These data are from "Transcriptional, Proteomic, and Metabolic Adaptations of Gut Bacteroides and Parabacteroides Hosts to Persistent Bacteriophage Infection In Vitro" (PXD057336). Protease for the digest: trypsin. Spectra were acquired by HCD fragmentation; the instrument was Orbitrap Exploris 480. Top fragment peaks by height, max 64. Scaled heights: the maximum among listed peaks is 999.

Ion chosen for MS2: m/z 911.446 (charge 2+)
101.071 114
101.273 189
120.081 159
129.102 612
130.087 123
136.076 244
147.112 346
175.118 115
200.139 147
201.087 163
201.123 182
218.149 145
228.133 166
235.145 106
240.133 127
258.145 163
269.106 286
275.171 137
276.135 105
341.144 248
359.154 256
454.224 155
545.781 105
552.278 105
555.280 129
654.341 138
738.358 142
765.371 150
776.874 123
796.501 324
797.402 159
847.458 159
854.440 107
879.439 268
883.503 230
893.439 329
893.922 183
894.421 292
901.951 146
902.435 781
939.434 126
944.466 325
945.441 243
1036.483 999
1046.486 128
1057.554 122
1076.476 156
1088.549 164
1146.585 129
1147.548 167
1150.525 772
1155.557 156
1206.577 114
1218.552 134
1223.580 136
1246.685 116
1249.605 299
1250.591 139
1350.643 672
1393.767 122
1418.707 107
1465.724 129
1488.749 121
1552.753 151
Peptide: AEGTITVNPSNWNYQK
Probability: 99%
Modifications: none
Monoisotopic mass: 1820.8693 Da
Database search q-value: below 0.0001
Residues the ladder does not order: A1-E2, G3-T4, S10-N11, N13-Y14
Fragment ions:
Imm-Q 101.071
y1-H2O 129.102
y1-NH3 130.087
Imm-Y 136.076
y1 147.112
b2 201.087
int(TV) 201.123
y2-NH3 258.145
y2 275.171
b4-H2O 341.144
b4 359.154
b5-H2O 454.224
y4 552.278
b6-H2O 555.280
b7-H2O 654.341
y5 738.358
p-H2O 2+ 902.435
y7 939.434
y8 1036.483
y9 1150.525
y10 1249.605
y11 1350.643